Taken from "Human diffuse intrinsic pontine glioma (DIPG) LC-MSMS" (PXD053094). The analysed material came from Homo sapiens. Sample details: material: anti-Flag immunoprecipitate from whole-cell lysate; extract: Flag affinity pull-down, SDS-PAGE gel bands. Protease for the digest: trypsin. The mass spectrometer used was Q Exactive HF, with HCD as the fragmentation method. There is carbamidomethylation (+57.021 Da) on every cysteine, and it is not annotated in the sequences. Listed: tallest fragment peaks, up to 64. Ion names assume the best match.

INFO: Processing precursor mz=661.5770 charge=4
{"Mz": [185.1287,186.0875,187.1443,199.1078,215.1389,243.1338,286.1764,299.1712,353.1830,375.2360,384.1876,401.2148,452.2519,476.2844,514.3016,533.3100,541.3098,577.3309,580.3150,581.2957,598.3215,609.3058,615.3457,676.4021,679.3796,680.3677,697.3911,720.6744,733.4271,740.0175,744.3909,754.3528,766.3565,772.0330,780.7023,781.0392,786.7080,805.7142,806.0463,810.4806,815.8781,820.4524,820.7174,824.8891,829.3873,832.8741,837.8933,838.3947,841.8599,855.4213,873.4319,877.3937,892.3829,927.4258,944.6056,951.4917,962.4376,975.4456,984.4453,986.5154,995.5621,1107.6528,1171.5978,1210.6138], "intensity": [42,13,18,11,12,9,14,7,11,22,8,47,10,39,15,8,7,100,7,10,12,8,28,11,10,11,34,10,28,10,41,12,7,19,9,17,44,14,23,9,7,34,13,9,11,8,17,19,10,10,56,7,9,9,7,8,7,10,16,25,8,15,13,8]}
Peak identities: b2 (185.1287); b3 (286.1764); y3 (375.2360); y4 (476.2844); y5 (577.3309); y6 (676.4021); y20 3+ (720.6744); y7 (733.4271); y21 3+ (754.3528); y22 3+ (786.7080); y8 (820.4524); b16-H2O 2+ (837.8933); b16-NH3 2+ (838.3947); y9 (951.4917); b19-H2O 2+ (975.4456); b19 2+ (984.4453); y12 (1210.6138)
Rank 1: LATPTYGDLNHLVSATMSGVTTSLR with a potassium ion in place of a proton (+37.956 Da); the site is not settled
Match confidence: 0.90
Protein match: Tubulin beta-3 chain (TUBB3, Q13509)
Residues: 217-241
Organism: Homo sapiens